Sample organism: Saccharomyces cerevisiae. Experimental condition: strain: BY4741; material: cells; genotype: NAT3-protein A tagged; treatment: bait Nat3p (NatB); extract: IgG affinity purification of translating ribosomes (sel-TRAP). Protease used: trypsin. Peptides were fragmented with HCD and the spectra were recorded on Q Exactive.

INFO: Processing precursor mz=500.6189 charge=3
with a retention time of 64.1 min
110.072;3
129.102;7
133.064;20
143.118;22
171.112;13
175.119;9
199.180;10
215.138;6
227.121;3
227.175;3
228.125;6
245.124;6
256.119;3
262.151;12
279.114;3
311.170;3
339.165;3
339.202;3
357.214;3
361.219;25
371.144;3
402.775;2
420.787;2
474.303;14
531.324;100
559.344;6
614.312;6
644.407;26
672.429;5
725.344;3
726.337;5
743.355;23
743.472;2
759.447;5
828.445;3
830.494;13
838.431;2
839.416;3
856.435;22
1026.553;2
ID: DKIQEEILGLVSR [very high, 99%]
Elemental formula: C65H114N18O22
Monoisotopic mass: 1498.8355 Da
Precursor mass error: -0.4 ppm
Cleavages seen: 9 of 12
Protein's organism: Saccharomyces cerevisiae
Termini: one end was not made by the enzyme
Ions assigned:
110.072;3 [unassigned]
129.102;7 [unassigned]
133.064;20 [unassigned]
143.118;22 [int(LG-CO)]
171.112;13 [int(LG)]
175.119;9 [y1+]
199.180;10 [int(IL-CO)]
215.138;6 [unassigned]
227.121;3 [unassigned]
227.175;3 [int(IL)]
228.125;6 [unassigned]
245.124;6 [y2-NH3+]
256.119;3 [unassigned]
262.151;12 [y2+]
279.114;3 [unassigned]
311.170;3 [unassigned]
339.165;3 [unassigned]
339.202;3 [b3-H2O+]
357.214;3 [b3+]
361.219;25 [y3+]
371.144;3 [unassigned]
402.775;2 [unassigned]
420.787;2 [unassigned]
474.303;14 [y4+]
531.324;100 [y5+]
559.344;6 [unassigned]
614.312;6 [b5+]
644.407;26 [y6+]
672.429;5 [unassigned]
725.344;3 [b6-H2O+]
726.337;5 [b6-NH3+]
743.355;23 [b6+]
743.472;2 [unassigned]
759.447;5 [unassigned]
828.445;3 [a7+]
830.494;13 [unassigned]
838.431;2 [b7-H2O+]
839.416;3 [b7-NH3+]
856.435;22 [b7+]
1026.553;2 [b9+]